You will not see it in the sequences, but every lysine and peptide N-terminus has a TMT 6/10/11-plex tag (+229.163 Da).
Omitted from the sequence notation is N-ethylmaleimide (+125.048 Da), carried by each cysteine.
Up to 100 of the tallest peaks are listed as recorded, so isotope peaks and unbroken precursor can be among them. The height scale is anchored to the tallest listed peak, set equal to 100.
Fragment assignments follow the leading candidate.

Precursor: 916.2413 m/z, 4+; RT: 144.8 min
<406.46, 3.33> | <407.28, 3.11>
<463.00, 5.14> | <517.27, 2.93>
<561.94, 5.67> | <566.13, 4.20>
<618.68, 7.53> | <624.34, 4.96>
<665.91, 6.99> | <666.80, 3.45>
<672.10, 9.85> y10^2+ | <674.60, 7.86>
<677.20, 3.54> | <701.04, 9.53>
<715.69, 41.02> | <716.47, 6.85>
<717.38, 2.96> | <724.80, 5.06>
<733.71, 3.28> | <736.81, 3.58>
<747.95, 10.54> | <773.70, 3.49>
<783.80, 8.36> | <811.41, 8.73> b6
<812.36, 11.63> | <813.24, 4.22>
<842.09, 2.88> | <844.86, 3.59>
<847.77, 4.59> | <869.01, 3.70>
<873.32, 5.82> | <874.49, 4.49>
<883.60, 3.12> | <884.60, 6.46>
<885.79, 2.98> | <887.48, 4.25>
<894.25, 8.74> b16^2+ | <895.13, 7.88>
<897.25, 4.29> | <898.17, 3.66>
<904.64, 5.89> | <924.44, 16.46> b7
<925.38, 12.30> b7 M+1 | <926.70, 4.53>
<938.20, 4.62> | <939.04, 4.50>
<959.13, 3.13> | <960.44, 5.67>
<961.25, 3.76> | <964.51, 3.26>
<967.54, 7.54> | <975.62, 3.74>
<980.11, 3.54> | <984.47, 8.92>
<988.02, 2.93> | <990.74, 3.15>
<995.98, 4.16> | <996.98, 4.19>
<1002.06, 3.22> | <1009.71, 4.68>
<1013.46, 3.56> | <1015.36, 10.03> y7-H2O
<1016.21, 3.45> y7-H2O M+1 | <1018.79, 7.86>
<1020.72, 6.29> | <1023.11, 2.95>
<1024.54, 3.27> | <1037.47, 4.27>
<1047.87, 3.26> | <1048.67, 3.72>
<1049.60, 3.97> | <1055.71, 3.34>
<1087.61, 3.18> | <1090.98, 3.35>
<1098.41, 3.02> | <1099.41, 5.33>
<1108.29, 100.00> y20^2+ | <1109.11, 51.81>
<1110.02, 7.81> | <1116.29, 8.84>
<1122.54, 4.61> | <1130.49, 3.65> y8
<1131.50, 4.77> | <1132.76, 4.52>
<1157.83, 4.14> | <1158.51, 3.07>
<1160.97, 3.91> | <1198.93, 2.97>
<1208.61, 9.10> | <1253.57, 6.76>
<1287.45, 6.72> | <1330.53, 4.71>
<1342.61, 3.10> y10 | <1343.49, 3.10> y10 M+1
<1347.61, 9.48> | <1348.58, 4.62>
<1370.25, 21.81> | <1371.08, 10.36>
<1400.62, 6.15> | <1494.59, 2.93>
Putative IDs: {"VEPGQAIPLITVPGQGPPPGGQPDPELLQFCR": 0.90}
Modifications: only the fixed ones
Theoretical neutral mass: 3660.9177 Da
Error: +5.0 ppm
Bond coverage: 6 of 31
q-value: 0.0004
Taxon: Mus musculus
Neutral mass: 3660.936 Da
Stretches of unproven order: V1-A6, P8-V12, P13-G16, P17-Q22, P23-D24, P25-R32

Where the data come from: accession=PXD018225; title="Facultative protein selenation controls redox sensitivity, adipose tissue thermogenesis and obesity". This one is from Mus musculus. Tissue homogenized with TCEP and iodoacetamide or NEM alkylation, LysC/trypsin digestion, C18 SPE; nanoLC C18 180 min gradient, data-dependent MS/MS on Orbitrap (Fusion/Velos), some experiments with TMT SPS-MS3 quantitation. Proteolytic enzyme: trypsin. Acquired on LTQ Orbitrap Velos with CID. Fragment tolerance: 0.5 m/z.